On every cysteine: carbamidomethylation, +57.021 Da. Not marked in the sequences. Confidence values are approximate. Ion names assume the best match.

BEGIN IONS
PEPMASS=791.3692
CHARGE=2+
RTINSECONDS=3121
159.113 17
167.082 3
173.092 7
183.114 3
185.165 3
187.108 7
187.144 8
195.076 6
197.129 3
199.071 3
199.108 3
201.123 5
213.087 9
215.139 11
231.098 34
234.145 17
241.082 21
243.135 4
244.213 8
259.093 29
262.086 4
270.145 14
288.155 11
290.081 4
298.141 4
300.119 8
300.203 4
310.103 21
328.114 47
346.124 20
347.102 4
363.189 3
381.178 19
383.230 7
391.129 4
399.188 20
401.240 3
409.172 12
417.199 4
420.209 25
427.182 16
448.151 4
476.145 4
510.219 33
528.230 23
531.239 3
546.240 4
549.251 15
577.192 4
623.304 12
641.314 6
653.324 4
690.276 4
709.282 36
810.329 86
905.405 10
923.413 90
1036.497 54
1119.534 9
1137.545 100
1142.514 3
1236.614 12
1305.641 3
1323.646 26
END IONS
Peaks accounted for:
| m/z | ion |
|---|---|
| 234.15 | y(2) +SK |
| 363.19 | y(3) +E |
| 420.21 | y(4) +G |
| 549.25 | y(5) +E |
| 709.28 | y(6) +C |
| 810.33 | y(7) +T |
| 923.41 | y(8) +L |
| 1036.50 | y(9) +L |
| 1137.55 | y(10) +T |
| 1236.61 | y(11) +V |
| 1323.65 | y(12) +S |
| 259.09 | b(2) +EE |
| 346.12 | b(3) +S |
| 546.24 | b(5) +VT |
| 531.24 | y(5)-H2O |
| 905.41 | y(8)-H2O |
| 1119.53 | y(10)-H2O |
| 1305.64 | y(12)-H2O |
| 653.32 | y(12)-H2O 2+ |
| 241.08 | b(2)-H2O |
| 328.11 | b(3)-H2O |
| 427.18 | b(4)-H2O |
| 528.23 | b(5)-H2O |
| 641.31 | b(6)-H2O |
| 231.10 | a(2) |
| 159.11 | internal SV-CO |
| 183.11 | internal VT-H2O |
| 187.11 | internal SV |
| 187.14 | internal TL-CO |
| 197.13 | internal TL-H2O |
| 201.12 | internal VT |
| 215.14 | internal TL |
| 262.09 | internal TC |
| 270.15 | internal SVT-H2O |
| 288.16 | internal SVT |
| 290.08 | internal CE |
| 347.10 | internal CEG |
| 391.13 | internal TCE |
| 401.24 | internal SVTL |
| 417.20 | internal ESVT |
| 448.15 | internal TCEG |
| 476.15 | internal CEGE |
Proposed sequence: EESVTLLTCEGESK (0.99)
Elemental formula: C64H108N16O28S | Precursor error: -0.1 ppm | Matched intensity: 80% | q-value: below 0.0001 | Source protein: Nucleoside transporter, putative (EHI_169580, C4M8V2) | Precursor neutral mass: 1580.724 Da | Residues whose order the peaks leave open: S13-K14

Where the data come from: Sample source (organism): Entamoeba histolytica HM-1:IMSS. The proteins underwent trypsin digestion. Acquired on Orbitrap Fusion Lumos.